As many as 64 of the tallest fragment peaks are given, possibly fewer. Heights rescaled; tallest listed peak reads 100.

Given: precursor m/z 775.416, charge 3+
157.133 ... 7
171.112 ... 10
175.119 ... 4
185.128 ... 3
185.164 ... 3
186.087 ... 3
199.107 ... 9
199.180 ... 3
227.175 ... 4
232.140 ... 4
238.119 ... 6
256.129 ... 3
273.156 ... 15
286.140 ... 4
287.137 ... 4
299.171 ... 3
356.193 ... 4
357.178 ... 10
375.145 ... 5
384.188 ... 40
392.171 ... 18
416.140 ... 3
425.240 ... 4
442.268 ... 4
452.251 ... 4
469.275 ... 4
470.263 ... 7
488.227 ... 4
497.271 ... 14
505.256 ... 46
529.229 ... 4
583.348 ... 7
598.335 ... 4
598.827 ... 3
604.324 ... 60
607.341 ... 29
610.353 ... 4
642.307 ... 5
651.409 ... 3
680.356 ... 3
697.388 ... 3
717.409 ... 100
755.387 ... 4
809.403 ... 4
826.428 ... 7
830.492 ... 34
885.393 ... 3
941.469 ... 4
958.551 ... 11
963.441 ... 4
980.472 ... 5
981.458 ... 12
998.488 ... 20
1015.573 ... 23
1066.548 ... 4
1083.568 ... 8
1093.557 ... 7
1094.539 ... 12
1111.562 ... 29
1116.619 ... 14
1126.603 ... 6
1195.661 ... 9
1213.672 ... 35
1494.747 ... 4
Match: ALGDLLNEDGIPTGQILVIC(+57.02)GR
Posterior probability: 99%
Explained intensity: 91%
Bond coverage: 18 of 21
Source protein: monogalactosyldiacylglycerol synthase (KIW84_060695, A0A9D4W2X5)
Position in protein: 370-391
Neutral mass: 2323.226 Da
Order not shown by the fragments: A1-L2, G3-D4, D9-G10
Fragment matches: 157.133 (a2) | 171.112 (int. LG) | 175.119 (y1) | 185.128 (b2) | 186.087 (int. GQ) | 199.107 (int. PT) | 199.180 (int. LL-CO) | 227.175 (int. LL) | 232.140 (y2) | 238.119 (int. PTG-H2O) | 256.129 (int. PTG) | 286.140 (int. LGD) | 287.137 (int. TGQ) | 299.171 (int. GQI) | 357.178 (b4) | 375.145 (y3-NH3) | 384.188 (int. PTGQ) | 392.171 (y3) | 416.140 (int. NEDG) | 442.268 (a5) | 452.251 (b5-H2O) | 470.263 (b5) | 488.227 (y4-NH3) | 497.271 (int. PTGQI) | 505.256 (y4) | 583.348 (b6) | 598.335 (y11-H2O^2) | 598.827 (y11-NH3^2) | 604.324 (y5) | 607.341 (y11^2) | 610.353 (int. PTGQIL) | 680.356 (b7-NH3) | 697.388 (b7) | 717.409 (y6) | 809.403 (b8-NH3) | 826.428 (b8) | 830.492 (y7) | 958.551 (y8) | 980.472 (b10-H2O) | 981.458 (b10-NH3) | 998.488 (b10) | 1015.573 (y9) | 1083.568 (a11) | 1093.557 (b11-H2O) | 1094.539 (b11-NH3) | 1111.562 (b11) | 1116.619 (y10) | 1195.661 (y11-H2O) | 1213.672 (y11) | 1494.747 (b15)

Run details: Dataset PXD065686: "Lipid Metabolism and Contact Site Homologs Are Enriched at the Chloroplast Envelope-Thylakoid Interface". Taxon: Lathyrus oleraceus. Recorded for this sample: material: chloroplast membrane fraction; extract: sucrose gradient membrane fraction, in-gel tryptic digest. Proteolytic enzyme: trypsin. Note that the instrument was Orbitrap Eclipse.